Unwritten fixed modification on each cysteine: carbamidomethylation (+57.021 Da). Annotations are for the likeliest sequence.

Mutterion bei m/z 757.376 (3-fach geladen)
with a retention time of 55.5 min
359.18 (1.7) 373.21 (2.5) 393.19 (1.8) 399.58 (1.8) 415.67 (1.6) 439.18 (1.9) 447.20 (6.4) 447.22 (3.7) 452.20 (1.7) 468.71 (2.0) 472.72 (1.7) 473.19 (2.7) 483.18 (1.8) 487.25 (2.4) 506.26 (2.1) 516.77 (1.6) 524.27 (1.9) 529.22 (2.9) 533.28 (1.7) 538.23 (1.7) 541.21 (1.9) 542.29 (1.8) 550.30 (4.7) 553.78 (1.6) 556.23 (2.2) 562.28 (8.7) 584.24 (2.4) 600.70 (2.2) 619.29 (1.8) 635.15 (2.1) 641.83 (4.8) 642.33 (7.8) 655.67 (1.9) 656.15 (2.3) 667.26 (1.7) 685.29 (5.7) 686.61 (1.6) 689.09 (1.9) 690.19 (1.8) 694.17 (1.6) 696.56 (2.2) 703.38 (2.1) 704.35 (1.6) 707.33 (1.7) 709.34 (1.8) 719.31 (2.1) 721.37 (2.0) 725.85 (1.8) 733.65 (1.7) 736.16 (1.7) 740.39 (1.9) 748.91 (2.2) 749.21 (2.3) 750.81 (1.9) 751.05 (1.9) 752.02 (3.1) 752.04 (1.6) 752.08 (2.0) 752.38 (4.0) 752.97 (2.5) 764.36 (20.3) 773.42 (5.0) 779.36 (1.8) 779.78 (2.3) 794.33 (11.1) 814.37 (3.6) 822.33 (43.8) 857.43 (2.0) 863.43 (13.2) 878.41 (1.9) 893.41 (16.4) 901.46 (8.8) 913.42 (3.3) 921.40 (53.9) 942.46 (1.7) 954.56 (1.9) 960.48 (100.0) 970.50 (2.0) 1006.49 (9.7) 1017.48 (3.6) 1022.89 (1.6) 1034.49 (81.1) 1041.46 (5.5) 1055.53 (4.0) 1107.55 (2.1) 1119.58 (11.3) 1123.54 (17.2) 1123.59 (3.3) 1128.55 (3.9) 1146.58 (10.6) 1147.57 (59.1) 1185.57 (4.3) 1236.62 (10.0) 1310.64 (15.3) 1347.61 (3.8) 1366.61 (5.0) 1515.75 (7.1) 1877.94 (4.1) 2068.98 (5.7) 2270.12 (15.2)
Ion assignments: 393.19 [y3]; 452.20 [b8-18^2]; 483.18 [int. EHSE]; 506.26 [y4]; 538.23 [b5-18]; 556.23 [b5]; 562.28 [y10^2]; 667.26 [b6-18]; 685.29 [b6]; 704.35 [b12^2]; 707.33 [y6]; 764.36 [y7]; 822.33 [b7]; 863.43 [y8]; 893.41 [a8]; 901.46 [y16^2]; 921.40 [b8]; 942.46 [y9-18]; 960.48 [y9]; 1006.49 [a9]; 1034.49 [b9]; 1119.58 [a10]; 1123.54 [y10]; 1147.57 [b10]; 1236.62 [y11]; 1310.64 [b11]; 1877.94 [b17]; 2270.12 [parent]
Call: TTEHSEHVLLYPVGNSLMDK [99%]
Modified residues: none; Chemical formula: C99H156N26O33S; Monoisotopic mass: 2269.1049 Da; Cleavages seen: 13 of 19; Precursor neutral mass: 2269.106 Da; Order not shown by the fragments: T1-H4, N15-S16, M18-K20

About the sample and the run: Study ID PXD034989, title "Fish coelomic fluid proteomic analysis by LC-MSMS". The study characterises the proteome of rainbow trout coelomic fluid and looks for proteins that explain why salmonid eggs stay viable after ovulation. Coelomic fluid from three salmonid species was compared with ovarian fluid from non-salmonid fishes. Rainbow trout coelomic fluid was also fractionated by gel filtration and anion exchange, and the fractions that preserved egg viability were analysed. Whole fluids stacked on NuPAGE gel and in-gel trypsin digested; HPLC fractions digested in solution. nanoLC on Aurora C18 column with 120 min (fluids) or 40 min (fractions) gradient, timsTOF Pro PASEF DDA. Protease used: trypsin. For these measurements the instrument was timsTOF Pro.